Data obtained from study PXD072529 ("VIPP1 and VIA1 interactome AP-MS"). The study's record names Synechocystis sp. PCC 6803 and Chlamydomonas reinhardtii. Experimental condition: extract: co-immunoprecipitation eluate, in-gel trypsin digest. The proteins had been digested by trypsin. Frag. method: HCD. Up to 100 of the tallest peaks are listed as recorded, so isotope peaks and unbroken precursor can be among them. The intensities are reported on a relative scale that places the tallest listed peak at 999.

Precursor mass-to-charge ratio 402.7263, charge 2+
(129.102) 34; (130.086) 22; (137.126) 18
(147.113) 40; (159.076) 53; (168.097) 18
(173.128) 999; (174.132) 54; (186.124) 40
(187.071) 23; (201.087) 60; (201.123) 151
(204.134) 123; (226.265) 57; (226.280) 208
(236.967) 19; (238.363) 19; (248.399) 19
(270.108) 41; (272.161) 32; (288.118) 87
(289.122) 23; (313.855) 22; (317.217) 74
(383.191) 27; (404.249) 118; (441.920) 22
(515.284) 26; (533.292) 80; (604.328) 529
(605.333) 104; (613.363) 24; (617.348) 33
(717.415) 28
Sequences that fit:
- SLAESLGK, 99%
Modifications: none
Elemental formula: C34H61N9O13
Precursor error: -1.0 ppm
Matched intensity: 80%
Bond coverage: 6 of 7
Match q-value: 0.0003
Protein match: 3-hydroxybutyryl-CoA dehydrogenase (CHLRE_12g534350v5, A0A2K3D509)
Position in protein: 170-177
Organism: Chlamydomonas reinhardtii
Order taken from the database: E4-S5
Peak assignments:
mz,ion
147.11,y1
204.13,y2
317.22,y3
533.29,y5
604.33,y6
717.42,y7
201.12,b2
272.16,b3
129.10,y1-18
130.09,y1-17
186.12,y2-18
515.28,y5-18
383.19,b4-18
173.13,a2
201.09,internal-AE
270.11,internal-AES-18
288.12,internal-AES
174.13,a2 isotope
289.12,internal-AES isotope
605.33,y6 isotope